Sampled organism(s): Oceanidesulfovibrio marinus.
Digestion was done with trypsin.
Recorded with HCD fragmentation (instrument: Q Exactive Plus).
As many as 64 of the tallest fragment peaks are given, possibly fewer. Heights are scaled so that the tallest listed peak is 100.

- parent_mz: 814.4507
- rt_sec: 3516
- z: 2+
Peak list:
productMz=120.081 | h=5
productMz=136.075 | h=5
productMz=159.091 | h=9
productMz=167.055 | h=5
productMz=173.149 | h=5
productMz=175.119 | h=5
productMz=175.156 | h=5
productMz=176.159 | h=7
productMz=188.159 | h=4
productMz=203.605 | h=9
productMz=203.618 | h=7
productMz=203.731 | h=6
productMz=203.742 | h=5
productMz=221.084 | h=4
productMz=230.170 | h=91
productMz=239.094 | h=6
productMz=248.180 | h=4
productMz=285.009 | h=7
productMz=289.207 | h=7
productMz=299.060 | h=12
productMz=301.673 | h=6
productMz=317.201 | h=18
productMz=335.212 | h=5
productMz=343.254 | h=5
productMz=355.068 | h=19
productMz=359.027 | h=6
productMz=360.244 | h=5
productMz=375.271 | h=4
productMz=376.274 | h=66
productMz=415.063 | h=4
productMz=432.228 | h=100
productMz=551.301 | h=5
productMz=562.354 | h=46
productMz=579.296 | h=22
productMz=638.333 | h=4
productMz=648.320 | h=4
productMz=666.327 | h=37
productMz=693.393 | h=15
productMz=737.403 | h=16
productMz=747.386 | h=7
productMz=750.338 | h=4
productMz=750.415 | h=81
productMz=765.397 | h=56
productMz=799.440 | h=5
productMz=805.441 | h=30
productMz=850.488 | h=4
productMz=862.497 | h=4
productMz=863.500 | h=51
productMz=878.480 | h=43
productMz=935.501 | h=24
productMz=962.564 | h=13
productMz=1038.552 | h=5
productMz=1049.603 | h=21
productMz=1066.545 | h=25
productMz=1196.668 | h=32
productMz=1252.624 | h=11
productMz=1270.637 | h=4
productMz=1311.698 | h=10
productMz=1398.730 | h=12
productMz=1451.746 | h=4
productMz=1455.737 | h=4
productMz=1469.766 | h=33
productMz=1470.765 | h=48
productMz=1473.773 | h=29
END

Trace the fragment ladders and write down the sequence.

Precursor m/z 814.4507 at 2+ works out to 1626.887 Da neutral mass.

y series, C-terminal end first, starting from the mass of water plus a proton (19.018):
y1 376.274: +357.256 = K(+229.16)
y2 562.354: +186.080 = W
y3 693.393: +131.039 = M
y4 750.415: +57.022 = G
y5 863.500: +113.085 = L/I
y6 962.564: +99.064 = V
y7 1049.603: +87.039 = S
y8 1196.668: +147.065 = F
y9 1311.698: +115.030 = D
Going from the last y ion to the whole peptide (MH+): 316.20 = S with the terminal +229.16

The b series goes from the N-terminus, and its starting value is a proton (1.007):
b1 317.201: +316.194 = S with the terminal +229.16
b2 432.228: +115.027 = D
b3 579.296: +147.068 = F
b4 666.327: +87.031 = S
b5 765.397: +99.070 = V
b6 878.480: +113.083 = L/I
b7 935.501: +57.021 = G
b8 1066.545: +131.044 = M
b9 1252.624: +186.079 = W
Delta (MH+ - H2O - last b): 357.26 = K(+229.16)

With a calculated mass of 1626.885 Da, (tmt)-SDFSVIGMWK(tmt) is the matched peptide. Telling L from I takes more than these masses.

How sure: 99%
Ion assignments: F immonium 120.081, W immonium 159.091, intact tag 230.170, a1 289.207, b1 317.201, y1 376.274, b2 432.228, a3 551.301, y2 562.354, b3 579.296, a4 638.333, b4-H2O 648.320, b4 666.327, y3 693.393, a5 737.403, b5-H2O 747.386, y4 750.415, b5 765.397, prec-H2O++ 805.441, a6 850.488, y5 863.500, b6 878.480, b7 935.501, y6 962.564, a8 1038.552, y7 1049.603, b8 1066.545, y8 1196.668, b9 1252.624, y9 1311.698